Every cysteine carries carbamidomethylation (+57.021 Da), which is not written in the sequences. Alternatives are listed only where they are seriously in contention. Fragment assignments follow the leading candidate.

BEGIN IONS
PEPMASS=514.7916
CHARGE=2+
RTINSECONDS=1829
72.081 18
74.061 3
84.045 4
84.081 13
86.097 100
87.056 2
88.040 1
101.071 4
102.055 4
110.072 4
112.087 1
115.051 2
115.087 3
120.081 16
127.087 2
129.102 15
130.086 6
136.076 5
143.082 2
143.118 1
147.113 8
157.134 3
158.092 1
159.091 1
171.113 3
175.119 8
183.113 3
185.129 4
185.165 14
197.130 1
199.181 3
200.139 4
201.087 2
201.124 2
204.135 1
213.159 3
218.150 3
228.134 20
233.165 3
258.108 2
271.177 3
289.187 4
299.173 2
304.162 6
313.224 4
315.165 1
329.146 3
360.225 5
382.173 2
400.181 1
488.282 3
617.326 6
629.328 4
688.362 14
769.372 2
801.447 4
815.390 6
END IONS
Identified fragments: y1+ +K = 147.113 | y2+ +A = 218.150 | y3+ +A = 289.187 | y4+ +A = 360.225 | y5+ +Q = 488.282 | y6+ +E = 617.326 | y7+ +A = 688.362 | y8+ +L = 801.447 | b2+ +GG = 115.051 | b3+ +L = 228.134 | y1-H2O+ = 129.102 | y1-NH3+ = 130.086 | y2-NH3+ = 201.124 | y3-H2O+ = 271.177 | a2+ = 87.056 | a3+ = 200.139 | AA-CO internal = 115.087 | AA internal = 143.082 | GL-CO internal = 143.118 | LA-CO internal = 157.134 | GL internal = 171.113 | LA internal = 185.129 | AE internal = 201.087 | EQ internal = 258.108 | AEQ internal = 329.146 | AEQA internal = 400.181 | Imm-E-H2O = 84.045 | Imm-K-NH3 = 84.081 | Imm-L/I = 86.097 | Imm-Q = 101.071 | Imm-E = 102.055
Candidate: GGLLAEQAAAK
ID confidence: 0.99
Not ruled out: none close
Chemical formula: C44H77N13O15 | Matched intensity: 69% | Bonds covered: 9 of 10 | Taxon: Phaeocystis antarctica | Neutral mass: 1027.569 Da | Order taken from the database: none

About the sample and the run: Source species: Phaeocystis antarctica. Digestion: trypsin. Measurements were performed with Q Exactive as the instrument.